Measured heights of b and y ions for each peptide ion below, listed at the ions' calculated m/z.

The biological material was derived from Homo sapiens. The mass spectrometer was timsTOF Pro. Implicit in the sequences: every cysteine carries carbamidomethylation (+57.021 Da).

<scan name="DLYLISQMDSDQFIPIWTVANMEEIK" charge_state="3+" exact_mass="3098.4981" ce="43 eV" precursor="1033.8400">
<ms2>
<p productMz="505.266" int="531" assignment="b4"/>
<p productMz="618.350" int="1000" assignment="b5"/>
<p productMz="705.382" int="908" assignment="b6"/>
<p productMz="715.871" int="892" assignment="y12²⁺"/>
<p productMz="833.440" int="492" assignment="b7"/>
<p productMz="834.403" int="223" assignment="y7"/>
<p productMz="1220.598" int="100" assignment="y10"/>
<p productMz="1430.735" int="362" assignment="y12"/>
</ms2>
</scan>

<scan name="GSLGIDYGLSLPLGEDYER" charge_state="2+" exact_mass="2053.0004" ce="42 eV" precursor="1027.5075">
<ms2>
<p productMz="315.166" int="789" assignment="b4"/>
<p productMz="428.250" int="822" assignment="b5"/>
<p productMz="467.225" int="978" assignment="y3"/>
<p productMz="543.277" int="700" assignment="b6"/>
<p productMz="582.252" int="1000" assignment="y4"/>
<p productMz="706.341" int="500" assignment="b7"/>
<p productMz="763.362" int="711" assignment="b8"/>
<p productMz="768.316" int="633" assignment="y6"/>
<p productMz="876.446" int="567" assignment="b9"/>
<p productMz="881.400" int="411" assignment="y7"/>
<p productMz="978.453" int="867" assignment="y8"/>
<p productMz="1076.562" int="511" assignment="b11"/>
<p productMz="1091.537" int="700" assignment="y9"/>
<p productMz="1178.569" int="578" assignment="y10"/>
<p productMz="1291.653" int="422" assignment="y11"/>
<p productMz="1343.721" int="656" assignment="b14"/>
<p productMz="1348.674" int="322" assignment="y12"/>
</ms2>
</scan>

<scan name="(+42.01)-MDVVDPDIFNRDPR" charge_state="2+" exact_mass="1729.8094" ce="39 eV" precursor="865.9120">
<ms2>
<p productMz="272.172" int="1000" assignment="y2"/>
<p productMz="388.154" int="594" assignment="b3"/>
<p productMz="487.222" int="297" assignment="b4"/>
<p productMz="543.300" int="348" assignment="y4"/>
<p productMz="699.302" int="413" assignment="b6"/>
<p productMz="814.329" int="283" assignment="b7"/>
<p productMz="1459.652" int="377" assignment="b12"/>
</ms2>
</scan>

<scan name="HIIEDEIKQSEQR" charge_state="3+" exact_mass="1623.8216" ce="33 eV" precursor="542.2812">
<ms2>
<p productMz="251.150" int="744" assignment="b2"/>
<p productMz="303.178" int="770" assignment="y2"/>
<p productMz="493.277" int="224" assignment="b4"/>
<p productMz="519.252" int="1000" assignment="y4"/>
<p productMz="608.304" int="145" assignment="b5"/>
<p productMz="647.311" int="559" assignment="y5"/>
<p productMz="737.346" int="263" assignment="b6"/>
<p productMz="775.406" int="665" assignment="y6"/>
<p productMz="850.430" int="362" assignment="b7"/>
<p productMz="1132.559" int="382" assignment="y9"/>
<p productMz="1261.602" int="382" assignment="y10"/>
</ms2>
</scan>

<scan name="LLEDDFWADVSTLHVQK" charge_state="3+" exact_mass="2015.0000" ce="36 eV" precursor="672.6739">
<ms2>
<p productMz="511.299" int="1000" assignment="y4"/>
<p productMz="586.272" int="392" assignment="b5"/>
<p productMz="715.875" int="931" assignment="y12²⁺"/>
<p productMz="725.430" int="402" assignment="y6"/>
<p productMz="812.462" int="520" assignment="y7"/>
<p productMz="911.531" int="569" assignment="y8"/>
<p productMz="1026.558" int="735" assignment="y9"/>
<p productMz="1097.595" int="618" assignment="y10"/>
<p productMz="1283.674" int="657" assignment="y11"/>
</ms2>
</scan>

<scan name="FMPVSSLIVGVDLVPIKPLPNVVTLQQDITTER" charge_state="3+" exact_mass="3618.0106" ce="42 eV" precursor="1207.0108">
<ms2>
<p productMz="279.116" int="545" assignment="b2"/>
<p productMz="405.209" int="656" assignment="y3"/>
<p productMz="475.237" int="381" assignment="b4"/>
<p productMz="506.257" int="450" assignment="y4"/>
<p productMz="562.269" int="344" assignment="b5"/>
<p productMz="649.301" int="392" assignment="b6"/>
<p productMz="734.368" int="333" assignment="y6"/>
<p productMz="762.385" int="259" assignment="b7"/>
<p productMz="807.428" int="317" assignment="y14²⁺"/>
<p productMz="862.427" int="365" assignment="y7"/>
<p productMz="875.470" int="143" assignment="b8"/>
<p productMz="947.050" int="402" assignment="b18²⁺"/>
<p productMz="974.538" int="48" assignment="b9"/>
<p productMz="976.544" int="608" assignment="y17²⁺"/>
<p productMz="990.485" int="466" assignment="y8"/>
<p productMz="1031.559" int="307" assignment="b10"/>
<p productMz="1081.613" int="1000" assignment="y19²⁺"/>
<p productMz="1103.569" int="323" assignment="y9"/>
<p productMz="1130.628" int="106" assignment="b11"/>
<p productMz="1131.147" int="508" assignment="y20²⁺"/>
<p productMz="1158.674" int="238" assignment="b22²⁺"/>
<p productMz="1204.617" int="127" assignment="y10"/>
<p productMz="1208.208" int="222" assignment="b23²⁺"/>
<p productMz="1245.202" int="48" assignment="y22²⁺"/>
<p productMz="1245.655" int="386" assignment="b12"/>
<p productMz="1258.732" int="212" assignment="b24²⁺"/>
<p productMz="1294.737" int="344" assignment="y23²⁺"/>
<p productMz="1303.685" int="534" assignment="y11"/>
<p productMz="1323.247" int="286" assignment="y24²⁺"/>
<p productMz="1358.739" int="460" assignment="b13"/>
<p productMz="1372.781" int="825" assignment="y25²⁺"/>
<p productMz="1429.323" int="513" assignment="y26²⁺"/>
<p productMz="1443.332" int="460" assignment="b27²⁺"/>
<p productMz="1457.807" int="281" assignment="b14"/>
<p productMz="1670.958" int="608" assignment="y31²⁺"/>
</ms2>
</scan>

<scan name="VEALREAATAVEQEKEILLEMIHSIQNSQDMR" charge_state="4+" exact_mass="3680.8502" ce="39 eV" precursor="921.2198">
<ms2>
<p productMz="306.159" int="458" assignment="y2"/>
<p productMz="421.186" int="280" assignment="y3"/>
<p productMz="471.256" int="554" assignment="b9²⁺"/>
<p productMz="506.775" int="369" assignment="b10²⁺"/>
<p productMz="608.280" int="675" assignment="y10²⁺"/>
<p productMz="620.830" int="586" assignment="b12²⁺"/>
<p productMz="636.277" int="306" assignment="y5"/>
<p productMz="664.822" int="567" assignment="y11²⁺"/>
<p productMz="698.383" int="325" assignment="b6"/>
<p productMz="730.343" int="605" assignment="y12²⁺"/>
<p productMz="750.320" int="484" assignment="y6"/>
<p productMz="769.420" int="592" assignment="b7"/>
<p productMz="794.864" int="1000" assignment="y13²⁺"/>
<p productMz="840.457" int="401" assignment="b8"/>
<p productMz="877.950" int="956" assignment="b16²⁺"/>
<p productMz="878.378" int="382" assignment="y7"/>
<p productMz="907.948" int="153" assignment="y15²⁺"/>
<p productMz="934.492" int="510" assignment="b17²⁺"/>
<p productMz="941.505" int="178" assignment="b9"/>
<p productMz="964.490" int="478" assignment="y16²⁺"/>
<p productMz="991.034" int="510" assignment="b18²⁺"/>
<p productMz="991.463" int="236" assignment="y8"/>
<p productMz="1012.542" int="471" assignment="b10"/>
<p productMz="1029.011" int="408" assignment="y17²⁺"/>
<p productMz="1047.576" int="287" assignment="b19²⁺"/>
<p productMz="1078.495" int="490" assignment="y9"/>
<p productMz="1111.611" int="751" assignment="b11"/>
<p productMz="1157.580" int="580" assignment="y19²⁺"/>
<p productMz="1177.617" int="299" assignment="b21²⁺"/>
<p productMz="1215.553" int="134" assignment="y10"/>
<p productMz="1234.159" int="446" assignment="b22²⁺"/>
<p productMz="1240.653" int="580" assignment="b12"/>
<p productMz="1328.638" int="325" assignment="y11"/>
</ms2>
</scan>

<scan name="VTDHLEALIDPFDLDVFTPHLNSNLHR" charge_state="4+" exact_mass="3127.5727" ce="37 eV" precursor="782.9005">
<ms2>
<p productMz="425.262" int="125" assignment="y3"/>
<p productMz="440.232" int="363" assignment="b8²⁺"/>
<p productMz="453.209" int="208" assignment="b4"/>
<p productMz="495.765" int="655" assignment="y8²⁺"/>
<p productMz="539.305" int="411" assignment="y4"/>
<p productMz="544.291" int="786" assignment="y9²⁺"/>
<p productMz="554.288" int="571" assignment="b10²⁺"/>
<p productMz="566.293" int="452" assignment="b5"/>
<p productMz="594.815" int="1000" assignment="y10²⁺"/>
<p productMz="602.814" int="405" assignment="b11²⁺"/>
<p productMz="626.337" int="405" assignment="y5"/>
<p productMz="668.349" int="661" assignment="y11²⁺"/>
<p productMz="695.336" int="351" assignment="b6"/>
<p productMz="717.884" int="381" assignment="y12²⁺"/>
<p productMz="740.380" int="435" assignment="y6"/>
<p productMz="766.373" int="726" assignment="b7"/>
<p productMz="775.397" int="393" assignment="y13²⁺"/>
<p productMz="831.939" int="447" assignment="y14²⁺"/>
<p productMz="853.464" int="315" assignment="y7"/>
<p productMz="879.457" int="488" assignment="b8"/>
<p productMz="889.453" int="464" assignment="y15²⁺"/>
<p productMz="962.987" int="381" assignment="y16²⁺"/>
<p productMz="990.523" int="190" assignment="y8"/>
<p productMz="992.541" int="327" assignment="b9"/>
<p productMz="1011.513" int="464" assignment="y17²⁺"/>
<p productMz="1069.027" int="536" assignment="y18²⁺"/>
<p productMz="1070.036" int="333" assignment="b19²⁺"/>
<p productMz="1087.576" int="774" assignment="y9"/>
<p productMz="1107.568" int="387" assignment="b10"/>
<p productMz="1188.623" int="494" assignment="y10"/>
<p productMz="1204.621" int="298" assignment="b11"/>
<p productMz="1338.693" int="387" assignment="y23²⁺"/>
<p productMz="1434.760" int="464" assignment="y12"/>
<p productMz="1466.716" int="131" assignment="b13"/>
</ms2>
</scan>

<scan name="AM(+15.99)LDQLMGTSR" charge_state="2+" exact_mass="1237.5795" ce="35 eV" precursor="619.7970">
<ms2>
<p productMz="420.220" int="486" assignment="y4"/>
<p productMz="551.261" int="925" assignment="y5"/>
<p productMz="664.345" int="1000" assignment="y6"/>
<p productMz="792.403" int="383" assignment="y7"/>
<p productMz="907.430" int="252" assignment="y8"/>
<p productMz="1020.514" int="467" assignment="y9"/>
</ms2>
</scan>

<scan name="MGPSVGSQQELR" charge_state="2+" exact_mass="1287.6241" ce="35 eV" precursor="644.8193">
<ms2>
<p productMz="373.154" int="613" assignment="b4"/>
<p productMz="417.246" int="198" assignment="y3"/>
<p productMz="472.222" int="1000" assignment="b5"/>
<p productMz="673.363" int="377" assignment="y5"/>
<p productMz="760.395" int="840" assignment="y6"/>
<p productMz="817.416" int="368" assignment="y7"/>
<p productMz="916.485" int="632" assignment="y8"/>
<p productMz="1003.517" int="566" assignment="y9"/>
<p productMz="1157.591" int="670" assignment="y11"/>
</ms2>
</scan>

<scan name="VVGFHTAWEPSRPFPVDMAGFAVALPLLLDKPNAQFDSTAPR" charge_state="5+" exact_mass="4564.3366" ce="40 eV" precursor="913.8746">
<ms2>
<p productMz="514.253" int="730" assignment="b9²⁺"/>
<p productMz="531.289" int="394" assignment="y5"/>
<p productMz="712.378" int="511" assignment="b7"/>
<p productMz="806.407" int="934" assignment="b14²⁺"/>
<p productMz="904.468" int="511" assignment="b16²⁺"/>
<p productMz="942.005" int="635" assignment="y17²⁺"/>
<p productMz="961.981" int="380" assignment="b17²⁺"/>
<p productMz="992.480" int="1000" assignment="y9"/>
<p productMz="998.547" int="533" assignment="y18²⁺"/>
<p productMz="1027.501" int="883" assignment="b9"/>
<p productMz="1034.065" int="292" assignment="y19²⁺"/>
<p productMz="1063.020" int="606" assignment="b19²⁺"/>
<p productMz="1083.599" int="547" assignment="y20²⁺"/>
<p productMz="1091.531" int="701" assignment="b20²⁺"/>
<p productMz="1119.118" int="496" assignment="y21²⁺"/>
<p productMz="1200.583" int="730" assignment="b22²⁺"/>
<p productMz="1203.575" int="599" assignment="y11"/>
<p productMz="1285.636" int="511" assignment="b24²⁺"/>
<p productMz="1611.807" int="577" assignment="b14"/>
</ms2>
</scan>